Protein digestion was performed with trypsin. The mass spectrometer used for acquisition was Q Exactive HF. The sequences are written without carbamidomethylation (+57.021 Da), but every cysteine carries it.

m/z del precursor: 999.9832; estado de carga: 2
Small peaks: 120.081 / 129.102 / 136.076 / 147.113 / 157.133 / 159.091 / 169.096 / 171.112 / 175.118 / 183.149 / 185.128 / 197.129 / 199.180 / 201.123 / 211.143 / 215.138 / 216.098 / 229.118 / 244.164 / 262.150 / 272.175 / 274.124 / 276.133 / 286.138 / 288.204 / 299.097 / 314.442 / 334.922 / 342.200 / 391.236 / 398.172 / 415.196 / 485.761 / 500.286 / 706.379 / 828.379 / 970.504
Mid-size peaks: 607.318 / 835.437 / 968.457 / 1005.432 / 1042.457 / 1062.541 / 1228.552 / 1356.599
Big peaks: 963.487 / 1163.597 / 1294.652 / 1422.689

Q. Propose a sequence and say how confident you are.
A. IGDGSFQMTVQEVSTMLR [99%]

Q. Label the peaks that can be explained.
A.
120.081  Imm-F
171.112  b2
175.118  y1
201.123  int TV
229.118  int EV
276.133  int FQ
286.138  b3
288.204  y2
607.318  y5
706.379  y6
835.437  y7
963.487  y8
1062.541  y9
1163.597  y10
1294.652  y11
1422.689  y12

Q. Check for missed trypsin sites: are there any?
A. No missed sites.

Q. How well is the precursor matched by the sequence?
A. Theoretical m/z 999.9848; mass error -1.6 ppm.

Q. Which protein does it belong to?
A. pyruvate decarboxylase (PPAR00522_LOCUS19080, A0A7S0VED7, Polytomella parva), residues 446 to 463.